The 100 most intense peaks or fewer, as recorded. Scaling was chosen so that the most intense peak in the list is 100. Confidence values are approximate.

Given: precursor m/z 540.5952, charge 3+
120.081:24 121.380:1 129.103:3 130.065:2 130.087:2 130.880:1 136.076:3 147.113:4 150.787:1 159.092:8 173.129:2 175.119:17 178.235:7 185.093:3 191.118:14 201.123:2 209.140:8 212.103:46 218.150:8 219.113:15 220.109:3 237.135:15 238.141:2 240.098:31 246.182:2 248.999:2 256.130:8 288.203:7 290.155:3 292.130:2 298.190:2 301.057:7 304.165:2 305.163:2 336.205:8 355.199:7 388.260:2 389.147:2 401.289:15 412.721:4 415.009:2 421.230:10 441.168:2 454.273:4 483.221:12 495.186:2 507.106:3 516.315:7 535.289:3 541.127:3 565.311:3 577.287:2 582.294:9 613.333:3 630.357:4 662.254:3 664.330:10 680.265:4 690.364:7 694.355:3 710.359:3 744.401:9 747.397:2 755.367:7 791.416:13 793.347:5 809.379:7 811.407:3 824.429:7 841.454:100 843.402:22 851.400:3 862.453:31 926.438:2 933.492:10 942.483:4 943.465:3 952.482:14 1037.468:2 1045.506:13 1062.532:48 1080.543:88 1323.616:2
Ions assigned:
ion	m/z
y1	147.113
y2	218.150
y4	388.260
y5	535.289
y6	664.330
y7	811.407
y8	926.438
b2	237.135
b3	336.205
b5	565.311
b6	694.355
b7	809.379
y1-H2O	129.103
y1-NH3	130.087
y2-NH3	201.123
y9-H2O	1037.468
a2	209.140
F immonium	120.081
b2 M+1	238.141
Ranked matches: {"VHVTQEDFEM[+15.9949]AVAK": "highly likely, 90%"}
Modified residues: oxidation on M10; Theoretical neutral mass: 1618.7661 Da; Error: -1.4 ppm; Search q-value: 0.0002; Precursor neutral mass: 1618.764 Da; Order taken from the database: V1-H2, T4-Q5, A11-V12

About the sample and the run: Species listed for the study: Spodoptera frugiperda and Trichoplusia ni. Sample details: strain: High Five; material: cells; extract: tryptic peptides, high pH reversed-phase prefractionated; method: MaxQuant Andromeda peak list, HCD FTMS. Cleavage enzyme: trypsin. Where isotope peaks gave a fragment's charge, it was converted to its singly charged m/z.